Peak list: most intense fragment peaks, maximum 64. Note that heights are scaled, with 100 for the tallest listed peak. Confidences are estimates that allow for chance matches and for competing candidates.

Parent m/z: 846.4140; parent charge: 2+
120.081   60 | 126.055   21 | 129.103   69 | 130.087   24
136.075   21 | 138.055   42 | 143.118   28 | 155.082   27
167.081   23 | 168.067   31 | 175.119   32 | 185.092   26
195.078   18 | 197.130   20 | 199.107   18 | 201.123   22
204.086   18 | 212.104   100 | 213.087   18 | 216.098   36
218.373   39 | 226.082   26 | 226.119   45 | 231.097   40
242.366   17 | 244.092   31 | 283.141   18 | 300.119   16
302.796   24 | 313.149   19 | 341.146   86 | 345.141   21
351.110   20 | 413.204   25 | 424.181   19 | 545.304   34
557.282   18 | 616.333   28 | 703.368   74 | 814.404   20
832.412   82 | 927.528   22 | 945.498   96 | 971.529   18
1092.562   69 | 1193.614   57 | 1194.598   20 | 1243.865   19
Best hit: ASPNETFLESAGEIAR
Match confidence: 99%
Other candidates: nothing close
PTMs: none; Calculated mass: 1690.8162 Da; Share of listed intensity explained: 42%; Cleavages seen: 8 of 15; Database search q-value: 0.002; Order not fixed by the main ion series: A1-E5, G12-A15
Peak annotations:
120.081   60 [immonium F] | 126.055   21 [?] | 129.103   69 [?] | 130.087   24 [?]
136.075   21 [?] | 138.055   42 [?] | 143.118   28 [?] | 155.082   27 [?]
167.081   23 [?] | 168.067   31 [?] | 175.119   32 [y1] | 185.092   26 [?]
195.078   18 [?] | 197.130   20 [?] | 199.107   18 [?] | 201.123   22 [?]
204.086   18 [?] | 212.104   100 [?] | 213.087   18 [?] | 216.098   36 [int SAG]
218.373   39 [?] | 226.082   26 [?] | 226.119   45 [?] | 231.097   40 [?]
242.366   17 [?] | 244.092   31 [?] | 283.141   18 [?] | 300.119   16 [?]
302.796   24 [?] | 313.149   19 [?] | 341.146   86 [int PNE] | 345.141   21 [int NET]
351.110   20 [?] | 413.204   25 [?] | 424.181   19 [?] | 545.304   34 [y5]
557.282   18 [?] | 616.333   28 [y6] | 703.368   74 [y7] | 814.404   20 [y8-H2O]
832.412   82 [y8] | 927.528   22 [?] | 945.498   96 [y9] | 971.529   18 [?]
1092.562   69 [y10] | 1193.614   57 [y11] | 1194.598   20 [?] | 1243.865   19 [?]

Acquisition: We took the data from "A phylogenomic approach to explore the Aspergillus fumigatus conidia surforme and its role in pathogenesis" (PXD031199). Recorded for this sample: material: conidial surface peptides (trypsin shaving); medium: potato dextrose agar. The digesting enzyme was trypsin. The peptides were measured on Q Exactive HF.